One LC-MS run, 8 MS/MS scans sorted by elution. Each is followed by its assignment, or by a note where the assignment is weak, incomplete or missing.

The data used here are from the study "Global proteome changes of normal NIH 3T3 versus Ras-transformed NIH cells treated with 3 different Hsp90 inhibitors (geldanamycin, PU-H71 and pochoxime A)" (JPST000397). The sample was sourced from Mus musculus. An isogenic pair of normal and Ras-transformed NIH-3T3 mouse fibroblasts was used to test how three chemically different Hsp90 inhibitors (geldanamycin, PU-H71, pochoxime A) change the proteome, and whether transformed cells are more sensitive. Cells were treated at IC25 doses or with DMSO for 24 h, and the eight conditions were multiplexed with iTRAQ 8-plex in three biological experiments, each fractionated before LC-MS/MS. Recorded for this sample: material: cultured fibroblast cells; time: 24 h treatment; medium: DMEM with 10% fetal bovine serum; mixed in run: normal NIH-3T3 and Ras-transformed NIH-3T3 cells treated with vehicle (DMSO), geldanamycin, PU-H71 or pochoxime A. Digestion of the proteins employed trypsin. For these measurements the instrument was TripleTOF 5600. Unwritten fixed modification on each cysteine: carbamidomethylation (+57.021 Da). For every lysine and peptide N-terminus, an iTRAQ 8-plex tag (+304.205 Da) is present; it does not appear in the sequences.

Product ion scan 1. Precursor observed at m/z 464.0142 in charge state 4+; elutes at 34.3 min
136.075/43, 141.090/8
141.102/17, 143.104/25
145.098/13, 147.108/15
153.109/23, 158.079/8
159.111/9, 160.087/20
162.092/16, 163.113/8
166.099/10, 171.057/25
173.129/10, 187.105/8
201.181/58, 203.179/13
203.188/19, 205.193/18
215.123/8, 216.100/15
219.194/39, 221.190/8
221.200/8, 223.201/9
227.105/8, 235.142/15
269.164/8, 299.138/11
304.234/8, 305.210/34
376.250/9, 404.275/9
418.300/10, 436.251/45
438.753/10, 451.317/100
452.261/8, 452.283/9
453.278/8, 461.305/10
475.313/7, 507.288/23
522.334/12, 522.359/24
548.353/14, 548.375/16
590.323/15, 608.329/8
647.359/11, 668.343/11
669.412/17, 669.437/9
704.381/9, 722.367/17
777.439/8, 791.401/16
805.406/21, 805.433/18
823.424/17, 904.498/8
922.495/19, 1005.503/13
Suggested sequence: MATNTVYVFAK
Conf.: 99%
Could also be: nothing close
Share of listed intensity explained: 37%
Backbone bonds with an ion: 9 of 10
Source protein: DNA-directed RNA polymerase II subunit RPB2 (Polr2b, Q8CFI7)
Order not fixed by the main ion series: Y7-V8
Assignments:
136.075/43 <Y immonium>, 141.090/8 <?>
141.102/17 <?>, 143.104/25 <?>
145.098/13 <?>, 147.108/15 <?>
153.109/23 <?>, 158.079/8 <?>
159.111/9 <?>, 160.087/20 <?>
162.092/16 <?>, 163.113/8 <?>
166.099/10 <?>, 171.057/25 <?>
173.129/10 <?>, 187.105/8 <?>
201.181/58 <?>, 203.179/13 <?>
203.188/19 <?>, 205.193/18 <?>
215.123/8 <?>, 216.100/15 <?>
219.194/39 <?>, 221.190/8 <?>
221.200/8 <?>, 223.201/9 <?>
227.105/8 <?>, 235.142/15 <?>
269.164/8 <?>, 299.138/11 <?>
304.234/8 <?>, 305.210/34 <tag ion>
376.250/9 <?>, 404.275/9 <?>
418.300/10 <?>, 436.251/45 <b1>
438.753/10 <?>, 451.317/100 <y1>
452.261/8 <?>, 452.283/9 <?>
453.278/8 <?>, 461.305/10 <?>
475.313/7 <?>, 507.288/23 <b2>
522.334/12 <?>, 522.359/24 <y2>
548.353/14 <?>, 548.375/16 <?>
590.323/15 <b3-18>, 608.329/8 <b3>
647.359/11 <?>, 668.343/11 <?>
669.412/17 <y3>, 669.437/9 <?>
704.381/9 <?>, 722.367/17 <b4>
777.439/8 <?>, 791.401/16 <?>
805.406/21 <b5-18>, 805.433/18 <?>
823.424/17 <b5>, 904.498/8 <b6-18>
922.495/19 <b6>, 1005.503/13 <?>

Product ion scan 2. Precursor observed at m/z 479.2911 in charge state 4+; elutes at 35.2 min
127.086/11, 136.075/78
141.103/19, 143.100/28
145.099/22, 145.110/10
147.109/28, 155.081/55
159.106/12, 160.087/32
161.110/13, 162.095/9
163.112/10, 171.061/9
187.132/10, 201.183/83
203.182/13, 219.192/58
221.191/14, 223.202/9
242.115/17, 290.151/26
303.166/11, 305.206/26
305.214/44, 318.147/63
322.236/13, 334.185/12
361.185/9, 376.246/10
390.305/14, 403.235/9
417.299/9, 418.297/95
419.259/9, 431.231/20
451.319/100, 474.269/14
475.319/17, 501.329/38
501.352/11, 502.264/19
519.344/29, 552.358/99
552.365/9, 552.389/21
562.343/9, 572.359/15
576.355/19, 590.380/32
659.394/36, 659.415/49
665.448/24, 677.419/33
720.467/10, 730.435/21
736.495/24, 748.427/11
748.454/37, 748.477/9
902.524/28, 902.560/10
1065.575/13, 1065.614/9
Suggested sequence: LTASAPGYLAITK
Conf.: 99%
Could also be: nothing close
Share of listed intensity explained: 46%
Backbone bonds with an ion: 11 of 12
Source protein: Carboxypeptidase E (Cpe, Q00493)
Order not fixed by the main ion series: P6-G7
Assignments:
127.086/11 <?>, 136.075/78 <Y immonium>
141.103/19 <?>, 143.100/28 <?>
145.099/22 <?>, 145.110/10 <?>
147.109/28 <?>, 155.081/55 <?>
159.106/12 <?>, 160.087/32 <?>
161.110/13 <?>, 162.095/9 <?>
163.112/10 <?>, 171.061/9 <?>
187.132/10 <?>, 201.183/83 <?>
203.182/13 <?>, 219.192/58 <?>
221.191/14 <?>, 223.202/9 <?>
242.115/17 <?>, 290.151/26 <?>
303.166/11 <?>, 305.206/26 <?>
305.214/44 <tag ion>, 318.147/63 <int. PGY>
322.236/13 <?>, 334.185/12 <?>
361.185/9 <?>, 376.246/10 <?>
390.305/14 <a1>, 403.235/9 <?>
417.299/9 <?>, 418.297/95 <b1>
419.259/9 <?>, 431.231/20 <int. PGYL>
451.319/100 <y1>, 474.269/14 <?>
475.319/17 <?>, 501.329/38 <b2-18>
501.352/11 <?>, 502.264/19 <int. PGYLA>
519.344/29 <b2>, 552.358/99 <?>
552.365/9 <y2>, 552.389/21 <?>
562.343/9 <?>, 572.359/15 <?>
576.355/19 <?>, 590.380/32 <b3>
659.394/36 <b4-18>, 659.415/49 <?>
665.448/24 <y3>, 677.419/33 <b4>
720.467/10 <?>, 730.435/21 <b5-18>
736.495/24 <y4>, 748.427/11 <?>
748.454/37 <b5>, 748.477/9 <?>
902.524/28 <b7>, 902.560/10 <?>
1065.575/13 <b8>, 1065.614/9 <?>

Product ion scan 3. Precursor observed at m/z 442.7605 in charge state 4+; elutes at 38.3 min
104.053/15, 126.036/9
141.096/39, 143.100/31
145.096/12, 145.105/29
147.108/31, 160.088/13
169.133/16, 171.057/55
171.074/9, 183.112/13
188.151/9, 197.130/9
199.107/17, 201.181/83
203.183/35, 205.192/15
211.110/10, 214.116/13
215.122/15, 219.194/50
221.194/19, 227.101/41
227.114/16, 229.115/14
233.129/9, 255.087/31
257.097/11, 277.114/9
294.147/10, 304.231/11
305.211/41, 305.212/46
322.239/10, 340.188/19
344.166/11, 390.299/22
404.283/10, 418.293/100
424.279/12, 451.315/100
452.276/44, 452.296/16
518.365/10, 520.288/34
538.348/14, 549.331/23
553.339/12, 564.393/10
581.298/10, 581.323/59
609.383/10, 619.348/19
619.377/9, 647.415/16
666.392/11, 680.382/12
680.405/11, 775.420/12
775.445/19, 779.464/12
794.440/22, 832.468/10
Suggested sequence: LMPEIVATASK
Conf.: 90%
Could also be: nothing close
Share of listed intensity explained: 23%
Backbone bonds with an ion: 6 of 10
Source protein: Stalled ribosome sensor GCN1 (Gcn1, E9PVA8)
Order not fixed by the main ion series: P3-E4, I5-T8
Assignments:
104.053/15 <M immonium>, 126.036/9 <?>
141.096/39 <?>, 143.100/31 <?>
145.096/12 <?>, 145.105/29 <?>
147.108/31 <?>, 160.088/13 <?>
169.133/16 <?>, 171.057/55 <?>
171.074/9 <?>, 183.112/13 <?>
188.151/9 <?>, 197.130/9 <?>
199.107/17 <?>, 201.181/83 <?>
203.183/35 <?>, 205.192/15 <?>
211.110/10 <?>, 214.116/13 <?>
215.122/15 <?>, 219.194/50 <?>
221.194/19 <?>, 227.101/41 <?>
227.114/16 <?>, 229.115/14 <?>
233.129/9 <?>, 255.087/31 <?>
257.097/11 <?>, 277.114/9 <?>
294.147/10 <?>, 304.231/11 <?>
305.211/41 <tag ion>, 305.212/46 <?>
322.239/10 <?>, 340.188/19 <?>
344.166/11 <?>, 390.299/22 <a1>
404.283/10 <?>, 418.293/100 <b1>
424.279/12 <?>, 451.315/100 <y1>
452.276/44 <?>, 452.296/16 <?>
518.365/10 <?>, 520.288/34 <?>
538.348/14 <y2>, 549.331/23 <b2>
553.339/12 <?>, 564.393/10 <?>
581.298/10 <?>, 581.323/59 <?>
609.383/10 <y3>, 619.348/19 <?>
619.377/9 <?>, 647.415/16 <?>
666.392/11 <?>, 680.382/12 <?>
680.405/11 <?>, 775.420/12 <b4>
775.445/19 <?>, 779.464/12 <?>
794.440/22 <?>, 832.468/10 <?>

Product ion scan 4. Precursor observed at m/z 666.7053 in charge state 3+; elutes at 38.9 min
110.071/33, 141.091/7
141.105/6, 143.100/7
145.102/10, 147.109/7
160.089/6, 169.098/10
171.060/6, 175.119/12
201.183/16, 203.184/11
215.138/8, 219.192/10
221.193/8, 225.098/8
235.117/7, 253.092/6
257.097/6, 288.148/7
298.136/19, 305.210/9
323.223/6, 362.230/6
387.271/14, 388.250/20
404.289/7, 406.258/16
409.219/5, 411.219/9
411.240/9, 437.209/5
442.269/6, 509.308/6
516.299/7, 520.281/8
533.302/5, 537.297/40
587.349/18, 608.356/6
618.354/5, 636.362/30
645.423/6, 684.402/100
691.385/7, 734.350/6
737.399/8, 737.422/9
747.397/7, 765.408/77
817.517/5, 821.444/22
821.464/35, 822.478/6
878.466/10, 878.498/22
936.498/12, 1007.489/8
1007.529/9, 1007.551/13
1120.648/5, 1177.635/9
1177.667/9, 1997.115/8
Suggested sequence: TMVEIIADHPAELVR
Conf.: 99%
Could also be: nothing close
Share of listed intensity explained: 63%
Backbone bonds with an ion: 12 of 14
Source protein: Runt-related transcription factor 2 (Runx2, Q08775)
Order not fixed by the main ion series: A11-E12, L13-V14
Assignments:
110.071/33 <H immonium>, 141.091/7 <?>
141.105/6 <?>, 143.100/7 <?>
145.102/10 <?>, 147.109/7 <?>
160.089/6 <?>, 169.098/10 <int. PA>
171.060/6 <?>, 175.119/12 <y1>
201.183/16 <?>, 203.184/11 <?>
215.138/8 <?>, 219.192/10 <?>
221.193/8 <?>, 225.098/8 <int. DH-28>
235.117/7 <int. HP>, 253.092/6 <int. DH>
257.097/6 <?>, 288.148/7 <?>
298.136/19 <int. PAE>, 305.210/9 <tag ion>
323.223/6 <?>, 362.230/6 <?>
387.271/14 <y3>, 388.250/20 <?>
404.289/7 <?>, 406.258/16 <b1>
409.219/5 <?>, 411.219/9 <int. PAEL>
411.240/9 <y7(2+)>, 437.209/5 <?>
442.269/6 <?>, 509.308/6 <a2>
516.299/7 <?>, 520.281/8 <?>
533.302/5 <?>, 537.297/40 <b2>
587.349/18 <y5>, 608.356/6 <y11-18(2+)>
618.354/5 <b3-18>, 636.362/30 <b3>
645.423/6 <?>, 684.402/100 <y6>
691.385/7 <?>, 734.350/6 <?>
737.399/8 <?>, 737.422/9 <?>
747.397/7 <b4-18>, 765.408/77 <b4>
817.517/5 <?>, 821.444/22 <?>
821.464/35 <y7>, 822.478/6 <?>
878.466/10 <?>, 878.498/22 <b5>
936.498/12 <y8>, 1007.489/8 <?>
1007.529/9 <y9>, 1007.551/13 <?>
1120.648/5 <?>, 1177.635/9 <b8>
1177.667/9 <?>, 1997.115/8 <?>

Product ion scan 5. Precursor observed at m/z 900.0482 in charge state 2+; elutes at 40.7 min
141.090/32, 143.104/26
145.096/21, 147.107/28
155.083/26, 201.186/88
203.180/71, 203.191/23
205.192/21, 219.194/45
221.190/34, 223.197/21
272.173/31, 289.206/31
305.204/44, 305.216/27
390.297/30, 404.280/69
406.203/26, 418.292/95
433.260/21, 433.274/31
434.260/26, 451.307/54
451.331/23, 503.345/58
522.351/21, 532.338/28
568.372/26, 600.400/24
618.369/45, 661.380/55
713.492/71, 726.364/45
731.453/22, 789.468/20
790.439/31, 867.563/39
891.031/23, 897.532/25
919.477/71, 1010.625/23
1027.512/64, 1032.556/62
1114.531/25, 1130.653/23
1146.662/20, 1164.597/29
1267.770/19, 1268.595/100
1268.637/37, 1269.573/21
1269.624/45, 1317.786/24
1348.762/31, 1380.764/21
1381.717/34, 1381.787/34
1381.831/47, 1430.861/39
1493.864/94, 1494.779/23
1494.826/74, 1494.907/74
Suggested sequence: ELALNTALFAK
Conf.: 65%
Could also be: LEALNTALFAK, probability 25%
Assignments for the first candidate:
141.090/32 <?>, 143.104/26 <?>
145.096/21 <?>, 147.107/28 <?>
155.083/26 <?>, 201.186/88 <?>
203.180/71 <?>, 203.191/23 <?>
205.192/21 <?>, 219.194/45 <?>
221.190/34 <?>, 223.197/21 <?>
272.173/31 <?>, 289.206/31 <?>
305.204/44 <?>, 305.216/27 <?>
390.297/30 <?>, 404.280/69 <?>
406.203/26 <?>, 418.292/95 <?>
433.260/21 <?>, 433.274/31 <?>
434.260/26 <?>, 451.307/54 <?>
451.331/23 <?>, 503.345/58 <?>
522.351/21 <y2>, 532.338/28 <?>
568.372/26 <?>, 600.400/24 <?>
618.369/45 <b3>, 661.380/55 <?>
713.492/71 <?>, 726.364/45 <?>
731.453/22 <b4>, 789.468/20 <?>
790.439/31 <?>, 867.563/39 <?>
891.031/23 <precursor-18(2+)>, 897.532/25 <?>
919.477/71 <?>, 1010.625/23 <?>
1027.512/64 <?>, 1032.556/62 <?>
1114.531/25 <?>, 1130.653/23 <b8>
1146.662/20 <?>, 1164.597/29 <?>
1267.770/19 <?>, 1268.595/100 <?>
1268.637/37 <?>, 1269.573/21 <?>
1269.624/45 <?>, 1317.786/24 <?>
1348.762/31 <b10>, 1380.764/21 <?>
1381.717/34 <?>, 1381.787/34 <?>
1381.831/47 <?>, 1430.861/39 <?>
1493.864/94 <?>, 1494.779/23 <?>
1494.826/74 <?>, 1494.907/74 <?>

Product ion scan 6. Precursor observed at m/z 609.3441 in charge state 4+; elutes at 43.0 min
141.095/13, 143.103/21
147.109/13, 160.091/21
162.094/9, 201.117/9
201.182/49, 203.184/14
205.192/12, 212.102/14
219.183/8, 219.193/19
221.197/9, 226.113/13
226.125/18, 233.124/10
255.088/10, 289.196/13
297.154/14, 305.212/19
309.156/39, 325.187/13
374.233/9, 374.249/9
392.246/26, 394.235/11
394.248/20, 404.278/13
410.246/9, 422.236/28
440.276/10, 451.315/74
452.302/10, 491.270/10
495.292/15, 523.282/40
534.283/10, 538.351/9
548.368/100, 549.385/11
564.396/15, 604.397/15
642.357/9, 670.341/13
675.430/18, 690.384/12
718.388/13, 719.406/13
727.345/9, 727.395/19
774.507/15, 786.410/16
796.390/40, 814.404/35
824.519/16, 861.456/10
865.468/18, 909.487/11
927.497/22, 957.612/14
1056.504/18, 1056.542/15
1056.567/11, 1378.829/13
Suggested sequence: SMFGSLEPPNIPQALPK
Conf.: 99%
Could also be: nothing close
Share of listed intensity explained: 48%
Backbone bonds with an ion: 9 of 16
Source protein: Phosphoinositide 3-kinase regulatory subunit 4 (Pik3r4, Q8VD65)
Order not fixed by the main ion series: G4-S5, P8-I11, P12-L15
Assignments:
141.095/13 <?>, 143.103/21 <?>
147.109/13 <?>, 160.091/21 <?>
162.094/9 <?>, 201.117/9 <?>
201.182/49 <?>, 203.184/14 <?>
205.192/12 <?>, 212.102/14 <?>
219.183/8 <?>, 219.193/19 <?>
221.197/9 <?>, 226.113/13 <?>
226.125/18 <?>, 233.124/10 <?>
255.088/10 <?>, 289.196/13 <?>
297.154/14 <int. PQA>, 305.212/19 <tag ion>
309.156/39 <int. PPN>, 325.187/13 <int. PNI>
374.233/9 <?>, 374.249/9 <?>
392.246/26 <b1>, 394.235/11 <?>
394.248/20 <?>, 404.278/13 <?>
410.246/9 <?>, 422.236/28 <int. PPNI>
440.276/10 <?>, 451.315/74 <y1>
452.302/10 <?>, 491.270/10 <?>
495.292/15 <a2>, 523.282/40 <b2>
534.283/10 <?>, 538.351/9 <?>
548.368/100 <y2>, 549.385/11 <?>
564.396/15 <?>, 604.397/15 <?>
642.357/9 <a3>, 670.341/13 <b3>
675.430/18 <?>, 690.384/12 <?>
718.388/13 <?>, 719.406/13 <?>
727.345/9 <?>, 727.395/19 <?>
774.507/15 <?>, 786.410/16 <a5>
796.390/40 <b5-18>, 814.404/35 <b5>
824.519/16 <?>, 861.456/10 <?>
865.468/18 <?>, 909.487/11 <b6-18>
927.497/22 <b6>, 957.612/14 <y6>
1056.504/18 <?>, 1056.542/15 <b7>
1056.567/11 <?>, 1378.829/13 <y10>

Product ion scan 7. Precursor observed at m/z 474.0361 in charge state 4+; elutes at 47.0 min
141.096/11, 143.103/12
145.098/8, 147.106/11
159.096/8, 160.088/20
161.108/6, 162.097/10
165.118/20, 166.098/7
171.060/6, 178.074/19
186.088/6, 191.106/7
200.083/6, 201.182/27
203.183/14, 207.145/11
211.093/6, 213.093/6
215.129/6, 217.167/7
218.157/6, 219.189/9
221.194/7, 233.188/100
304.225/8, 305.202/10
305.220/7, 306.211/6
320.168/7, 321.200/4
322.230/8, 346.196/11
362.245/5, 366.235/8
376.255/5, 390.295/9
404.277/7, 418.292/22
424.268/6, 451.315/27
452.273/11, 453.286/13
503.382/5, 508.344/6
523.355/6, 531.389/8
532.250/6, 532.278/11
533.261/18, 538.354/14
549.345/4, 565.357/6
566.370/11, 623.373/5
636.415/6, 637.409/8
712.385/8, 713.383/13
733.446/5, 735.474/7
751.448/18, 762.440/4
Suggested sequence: LLFGPLPDLDGK
Conf.: 85%
Could also be: nothing close
Share of listed intensity explained: 13%
Backbone bonds with an ion: 6 of 11
Source protein: ATP-binding cassette sub-family A member 2 (Abca2, P41234)
Order not fixed by the main ion series: F3-G4, P5-L9
Assignments:
141.096/11 <?>, 143.103/12 <?>
145.098/8 <?>, 147.106/11 <?>
159.096/8 <?>, 160.088/20 <?>
161.108/6 <?>, 162.097/10 <?>
165.118/20 <?>, 166.098/7 <?>
171.060/6 <?>, 178.074/19 <?>
186.088/6 <?>, 191.106/7 <?>
200.083/6 <?>, 201.182/27 <?>
203.183/14 <?>, 207.145/11 <?>
211.093/6 <?>, 213.093/6 <?>
215.129/6 <?>, 217.167/7 <?>
218.157/6 <?>, 219.189/9 <?>
221.194/7 <?>, 233.188/100 <?>
304.225/8 <?>, 305.202/10 <?>
305.220/7 <?>, 306.211/6 <?>
320.168/7 <?>, 321.200/4 <?>
322.230/8 <?>, 346.196/11 <?>
362.245/5 <?>, 366.235/8 <?>
376.255/5 <?>, 390.295/9 <a1>
404.277/7 <?>, 418.292/22 <b1>
424.268/6 <?>, 451.315/27 <y1>
452.273/11 <?>, 453.286/13 <?>
503.382/5 <a2>, 508.344/6 <y2>
523.355/6 <?>, 531.389/8 <b2>
532.250/6 <?>, 532.278/11 <?>
533.261/18 <?>, 538.354/14 <?>
549.345/4 <?>, 565.357/6 <?>
566.370/11 <?>, 623.373/5 <y3>
636.415/6 <?>, 637.409/8 <?>
712.385/8 <?>, 713.383/13 <?>
733.446/5 <?>, 735.474/7 <b4>
751.448/18 <?>, 762.440/4 <?>

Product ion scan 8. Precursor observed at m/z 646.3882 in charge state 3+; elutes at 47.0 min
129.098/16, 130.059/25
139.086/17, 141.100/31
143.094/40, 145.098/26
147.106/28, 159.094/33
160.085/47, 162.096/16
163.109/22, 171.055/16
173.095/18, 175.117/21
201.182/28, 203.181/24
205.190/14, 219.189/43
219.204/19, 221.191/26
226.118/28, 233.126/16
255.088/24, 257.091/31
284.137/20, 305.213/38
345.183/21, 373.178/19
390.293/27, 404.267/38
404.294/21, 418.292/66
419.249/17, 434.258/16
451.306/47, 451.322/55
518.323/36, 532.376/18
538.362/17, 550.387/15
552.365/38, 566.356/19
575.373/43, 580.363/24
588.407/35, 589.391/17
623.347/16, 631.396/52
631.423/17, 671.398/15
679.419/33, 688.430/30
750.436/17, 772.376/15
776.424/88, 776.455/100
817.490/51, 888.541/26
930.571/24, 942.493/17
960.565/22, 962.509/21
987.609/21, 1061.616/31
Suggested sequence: VNIWLGLSAVEK
Conf.: 99%
Could also be: nothing close
Share of listed intensity explained: 21%
Backbone bonds with an ion: 9 of 11
Source protein: Myoferlin (Myof, Q69ZN7)
Order not fixed by the main ion series: V1-N2, S8-A9
Assignments:
129.098/16 <?>, 130.059/25 <?>
139.086/17 <?>, 141.100/31 <?>
143.094/40 <?>, 145.098/26 <?>
147.106/28 <?>, 159.094/33 <W immonium>
160.085/47 <?>, 162.096/16 <?>
163.109/22 <?>, 171.055/16 <?>
173.095/18 <?>, 175.117/21 <?>
201.182/28 <?>, 203.181/24 <?>
205.190/14 <?>, 219.189/43 <?>
219.204/19 <?>, 221.191/26 <?>
226.118/28 <?>, 233.126/16 <?>
255.088/24 <?>, 257.091/31 <?>
284.137/20 <?>, 305.213/38 <tag ion>
345.183/21 <?>, 373.178/19 <?>
390.293/27 <?>, 404.267/38 <?>
404.294/21 <?>, 418.292/66 <?>
419.249/17 <y5(2+)>, 434.258/16 <?>
451.306/47 <?>, 451.322/55 <y1>
518.323/36 <b2>, 532.376/18 <?>
538.362/17 <?>, 550.387/15 <?>
552.365/38 <?>, 566.356/19 <?>
575.373/43 <?>, 580.363/24 <y2>
588.407/35 <?>, 589.391/17 <?>
623.347/16 <?>, 631.396/52 <b3>
631.423/17 <?>, 671.398/15 <?>
679.419/33 <y3>, 688.430/30 <?>
750.436/17 <?>, 772.376/15 <?>
776.424/88 <?>, 776.455/100 <?>
817.490/51 <b4>, 888.541/26 <?>
930.571/24 <b5>, 942.493/17 <?>
960.565/22 <?>, 962.509/21 <?>
987.609/21 <b6>, 1061.616/31 <?>